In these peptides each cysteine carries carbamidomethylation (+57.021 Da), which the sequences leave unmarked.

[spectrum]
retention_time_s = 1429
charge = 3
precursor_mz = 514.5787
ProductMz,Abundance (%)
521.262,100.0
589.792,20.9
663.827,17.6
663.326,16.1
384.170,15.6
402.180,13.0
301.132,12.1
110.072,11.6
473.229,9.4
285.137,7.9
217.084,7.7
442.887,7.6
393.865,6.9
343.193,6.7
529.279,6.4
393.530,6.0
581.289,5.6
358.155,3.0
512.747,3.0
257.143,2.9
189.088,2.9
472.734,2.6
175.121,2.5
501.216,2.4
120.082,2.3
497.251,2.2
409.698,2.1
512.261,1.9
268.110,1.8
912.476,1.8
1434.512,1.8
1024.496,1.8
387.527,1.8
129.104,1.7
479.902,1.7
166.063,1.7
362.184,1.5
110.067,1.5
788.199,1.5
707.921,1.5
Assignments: {"imm. H": 110.072, "imm. F": 120.082, "y1": 175.121, "a2": 189.088, "b2": 217.084, "internal FH-CO": 257.143, "internal FH": 285.137, "y5(2+)": 343.193, "y10(3+)": 393.530, "y10(3+)+i": 393.865, "y8(2+)": 472.734, "internal DRPQ": 497.251, "b4": 501.216, "y9-H2O(2+)": 512.261, "y9-NH3(2+)": 512.747, "y9(2+)": 521.262, "y4": 529.279, "y10(2+)": 589.792, "y11(2+)": 663.326, "y11(2+)+i": 663.827, "y9-NH3": 1024.496}
Candidate peptides: {"SEFHPGSDRPQER": "99%"}
Precursor error: +8.0 ppm
Source protein: Nuclear receptor corepressor 1 (NCOR1, O75376)
Protein's organism: Homo sapiens

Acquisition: The sample was obtained from Homo sapiens. How were the ions fragmented? By HCD.